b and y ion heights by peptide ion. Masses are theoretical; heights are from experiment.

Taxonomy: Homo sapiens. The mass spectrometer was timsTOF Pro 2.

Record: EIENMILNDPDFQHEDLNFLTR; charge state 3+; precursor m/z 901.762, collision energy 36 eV
243.1339 44 b2
372.1765 66 b3
486.2195 61 b4
617.2599 100 b5
730.3440 80 b6
767.8679 97 y12^2+
816.3943 81 y13^2+
843.4280 81 b7
873.9077 19 y14^2+
878.4730 37 y7
930.9292 19 y15^2+
987.4713 73 y16^2+
1044.0133 95 y17^2+
1109.5334 47 y18^2+
1166.5549 17 y19^2+
1231.0763 64 y20^2+

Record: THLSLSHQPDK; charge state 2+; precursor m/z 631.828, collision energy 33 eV
239.1139 58 b2
262.1397 36 y2
352.1979 92 b3
359.1925 100 y3
439.2299 27 b4
487.2511 28 y4
552.3140 40 b5
624.3100 12 y5
639.3461 27 b6
711.3420 33 y6
776.4050 54 b7
824.4261 58 y7
904.4636 55 b8
911.4581 26 y8
1024.5422 71 y9

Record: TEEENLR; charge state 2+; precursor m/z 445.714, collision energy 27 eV
231.0975 32 b2
288.2030 12 y2
402.2459 45 y3
531.2885 73 y4
660.3311 100 y5
789.3737 32 y6

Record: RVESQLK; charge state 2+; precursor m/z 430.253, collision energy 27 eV
256.1768 34 b2
260.1969 22 y2
385.2194 62 b3
472.2514 80 b4
475.2875 31 y4
600.3100 100 b5
604.3301 20 y5
703.3985 36 y6
713.3940 53 b6

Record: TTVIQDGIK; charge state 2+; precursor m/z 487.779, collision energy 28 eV
203.1026 27 b2
260.1969 17 y2
302.1711 39 b3
317.2183 47 y3
415.2551 12 b4
432.2453 6 y4
543.3137 20 b5
560.3038 47 y5
673.3879 100 y6
772.4564 90 y7
873.5040 16 y8

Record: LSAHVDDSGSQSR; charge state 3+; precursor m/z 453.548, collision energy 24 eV
369.6745 84 b7^2+
390.2096 51 y3
409.2194 63 b4
477.2416 66 y4
485.2173 100 b10^2+
508.2878 42 b5
534.2631 40 y5
579.7603 45 y11^2+
621.2951 30 y6
623.2764 94 y12^2+
623.3148 15 b6
738.3417 18 b7
851.3489 15 y8
950.4174 33 y9

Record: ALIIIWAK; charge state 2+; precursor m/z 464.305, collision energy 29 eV
218.1499 28 y2
298.2125 35 b3
404.2292 66 y3
411.2966 39 b4
517.3133 100 y4
630.3973 42 y5
743.4814 43 y6

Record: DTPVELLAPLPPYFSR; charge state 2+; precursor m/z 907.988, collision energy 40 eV
262.1510 37 y2
314.1347 33 b3
409.2194 9 y3
413.2031 45 b4
542.2457 47 b5
655.3297 94 b6
669.3355 16 y5
766.3882 23 y6
768.4138 66 b7
839.4509 69 b8
879.4723 18 y7
936.5037 16 b9
976.5251 100 y8
1047.5621 45 y9
1049.5878 32 b10
1160.6462 36 y10
1598.8940 7 y14

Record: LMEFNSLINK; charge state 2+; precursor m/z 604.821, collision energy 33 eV
245.1318 84 b2
374.1744 18 b3
374.2398 100 y3
574.3559 42 y5
635.2858 40 b5
688.3988 20 y6
835.4019 18 b7
835.4672 42 y7
964.5098 20 y8